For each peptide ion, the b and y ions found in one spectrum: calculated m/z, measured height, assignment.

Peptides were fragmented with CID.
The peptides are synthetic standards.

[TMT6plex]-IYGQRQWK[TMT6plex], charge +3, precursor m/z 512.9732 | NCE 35
188.642 10 y1++
343.254 80 b1
376.276 240 y1
424.253 320 b5++
487.790 20 y5++
488.282 80 b6++
506.318 130 b2
562.355 210 y2
563.339 110 b3
581.322 60 b7++
597.833 280 y7++
690.414 839 y3
691.398 999 b4

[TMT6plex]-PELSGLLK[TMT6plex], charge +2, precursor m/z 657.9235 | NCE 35
327.223 10 b1
376.276 669 y1
456.266 999 b2
489.360 420 y2
569.350 549 b3
602.444 140 y3
659.465 50 y4
713.403 220 b5
746.497 839 y5
826.487 500 b6
859.581 659 y6
939.571 450 b7
988.624 90 y7

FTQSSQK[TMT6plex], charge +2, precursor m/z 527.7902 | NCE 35
249.123 70 b2
339.703 20 y4++
376.276 909 y1
377.182 390 b3
403.732 949 y5++
454.256 340 y6++
464.214 370 b4
504.334 999 y2
551.246 250 b5
591.366 609 y3
678.398 779 y4
679.305 649 b6
806.457 150 y5
907.505 160 y6

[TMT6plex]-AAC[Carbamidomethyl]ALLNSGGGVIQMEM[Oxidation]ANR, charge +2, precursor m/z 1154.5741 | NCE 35
532.275 400 b3
603.312 400 b4
716.396 799 b5
829.480 999 b6
895.376 200 y7
943.523 599 b7
1008.460 200 y8
1030.555 400 b8
1087.577 400 b9
1278.593 400 y12
1300.688 400 b12
1365.625 400 y13
1413.772 400 b13
1479.668 400 y14
1541.831 400 b14
1592.752 200 y15
1705.836 200 y16

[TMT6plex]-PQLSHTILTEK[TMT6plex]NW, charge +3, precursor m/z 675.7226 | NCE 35
319.140 38 y2
396.732 152 b5++
447.256 999 b6++
453.748 38 y5++
455.282 51 b2
503.798 822 b7++
510.290 51 y6++
560.340 582 b8++
566.832 38 y7++
568.366 101 b3
610.864 215 b9++
617.356 76 y8++
655.398 443 b4
685.885 13 y9++
729.401 13 y10++
785.943 25 y11++
792.457 152 b5
805.441 354 y4
849.972 25 y12++
854.014 329 b11++
893.504 63 b6
906.488 809 y5
911.035 114 b12++
1006.588 38 b7
1019.572 518 y6
1119.672 25 b8
1132.656 126 y7
1233.704 38 y8

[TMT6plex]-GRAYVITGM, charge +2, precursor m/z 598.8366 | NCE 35
207.080 91 y2
287.192 61 b1
308.127 166 y3
339.200 121 b4++
388.734 303 b5++
421.212 76 y4
443.293 76 b2
445.276 545 b6++
495.800 711 b7++
514.330 106 b3
520.280 30 y5
524.311 999 b8++
677.393 76 b4
683.343 15 y6
776.462 318 b5
889.546 560 b6
910.482 30 y8
990.593 136 b7
1047.615 91 b8

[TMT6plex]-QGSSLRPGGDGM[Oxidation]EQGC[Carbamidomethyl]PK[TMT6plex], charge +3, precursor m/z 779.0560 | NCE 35
429.753 71 b6++
473.328 143 y2
592.815 999 b10++
690.381 71 y4
759.364 214 b13++
931.920 71 b16++
989.470 71 y17++
1151.539 143 y8

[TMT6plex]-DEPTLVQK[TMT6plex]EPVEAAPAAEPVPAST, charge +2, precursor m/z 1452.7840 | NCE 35
474.240 70 b2
571.292 70 b3
672.340 20 b4
771.388 10 y8
785.424 60 b5
884.493 100 b6
912.511 160 b12++
939.478 240 y10
948.030 200 b13++
983.549 529 b14++
1010.515 40 y11
1011.041 20 y18++
1012.551 50 b7
1032.075 50 b15++
1067.593 220 b16++
1081.552 10 y12
1103.112 360 b17++
1117.118 10 y20++
1167.641 979 y21++
1210.595 20 y13
1216.168 180 y22++
1265.694 999 b20++
1280.689 20 y23++
1314.220 20 b21++
1349.739 160 b22++
1369.809 130 b8
1393.255 90 b23++
1406.716 70 y15
1498.852 320 b9
1595.905 10 b10
1694.973 60 b11
1824.016 110 b12
1893.017 20 y17
1895.053 140 b13
1966.090 509 b14

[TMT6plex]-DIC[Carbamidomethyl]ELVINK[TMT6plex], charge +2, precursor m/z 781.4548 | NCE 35
345.197 480 b1
376.276 500 y1
458.281 270 b2
490.319 579 y2
603.403 999 y3
609.360 20 y8++
618.312 180 b3
702.471 719 y4
747.354 629 b4
815.555 420 y5
860.439 729 b5
944.598 250 y6
959.507 939 b6
1072.591 589 b7
1104.628 539 y7
1186.634 240 b8
1217.713 240 y8

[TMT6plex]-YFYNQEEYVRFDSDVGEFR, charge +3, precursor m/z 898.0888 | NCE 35
322.187 130 y2
393.234 40 b1
508.251 20 y4
540.302 50 b2
607.320 440 y5
663.826 10 y11++
703.365 60 b3
722.347 30 y6
745.357 100 y12++
809.379 290 y7
811.396 110 b10++
817.408 60 b4
874.400 30 y14++
884.930 20 b11++
924.406 40 y8
938.429 20 y15++
942.444 509 b12++
945.467 60 b5
985.960 30 b13++
995.451 60 y16++
1043.473 999 b14++
1071.474 70 y9
1074.509 90 b6
1076.982 30 y17++
1093.007 30 b15++
1121.518 100 b16++
1150.516 120 y18++
1186.039 470 b17++
1203.552 90 b7
1259.574 80 b18++
1366.615 30 b8
1465.684 20 b9